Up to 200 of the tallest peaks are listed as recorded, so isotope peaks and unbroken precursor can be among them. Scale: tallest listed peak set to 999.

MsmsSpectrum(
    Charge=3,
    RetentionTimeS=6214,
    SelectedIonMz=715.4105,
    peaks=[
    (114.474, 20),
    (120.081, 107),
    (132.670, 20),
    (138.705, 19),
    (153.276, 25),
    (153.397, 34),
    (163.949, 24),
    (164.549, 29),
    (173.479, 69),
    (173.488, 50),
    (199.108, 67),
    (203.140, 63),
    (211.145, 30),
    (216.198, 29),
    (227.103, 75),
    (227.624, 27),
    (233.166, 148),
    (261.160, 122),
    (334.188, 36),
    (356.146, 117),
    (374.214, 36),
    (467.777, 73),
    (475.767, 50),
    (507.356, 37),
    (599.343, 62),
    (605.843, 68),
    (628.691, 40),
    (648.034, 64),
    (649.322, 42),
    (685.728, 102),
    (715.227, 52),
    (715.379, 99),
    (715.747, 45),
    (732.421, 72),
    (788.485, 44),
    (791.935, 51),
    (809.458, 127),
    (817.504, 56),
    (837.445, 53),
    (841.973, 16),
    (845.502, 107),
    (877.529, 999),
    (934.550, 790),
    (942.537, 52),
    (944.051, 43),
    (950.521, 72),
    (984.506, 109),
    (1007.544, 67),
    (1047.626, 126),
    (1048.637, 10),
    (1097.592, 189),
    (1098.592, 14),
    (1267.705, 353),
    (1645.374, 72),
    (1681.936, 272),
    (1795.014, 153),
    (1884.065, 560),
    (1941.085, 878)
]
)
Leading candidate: FLPTPEELGLLGPPRPQVLA (90%)
PTMs: none | Chemical formula: C101H162N24O27 | Monoisotopic mass: 2143.2041 Da | Error: +2.6 ppm | Explained intensity: 58% | Bonds covered: 7 of 19 | Protein match: Interleukin-27 receptor subunit alpha (IL27RA, Q6UWB1) | Position in protein: 617-636 | Taxon: Homo sapiens | Stretches of unproven order: F1-L2, P3-G9, P13-R15, P16-V18, L19-A20
Peak assignments:
m/z 203.140: y(2)+
m/z 877.529: y(8)+
m/z 934.550: y(9)+
m/z 467.777: y(9)++
m/z 1047.626: y(10)+
m/z 1884.065: y(18)+
m/z 942.537: y(18)++
m/z 628.691: y(18)+++
m/z 261.160: b(2)+
m/z 984.506: b(9)+
m/z 1097.592: b(10)+
m/z 1267.705: b(12)+
m/z 809.458: b(15)++
m/z 233.166: a(2)+
m/z 199.108: int PT
m/z 211.145: int LP
m/z 227.103: int PE
m/z 356.146: int PEE
m/z 120.081: F immonium
m/z 1048.637: y(10)+ isotope
m/z 1098.592: b(10)+ isotope

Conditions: The sample was obtained from Homo sapiens. Recorded for this sample: run type: fraction series; strain: SK-N-MC expressing HLA-A*02:01; material: cells; health: Ewing sarcoma; treatment: untreated; extract: HLA class I peptides (bb7.2 immunoprecipitation); fraction: 7. Peptides analyzed as is, no protease digest. Spectrometer: Orbitrap Fusion.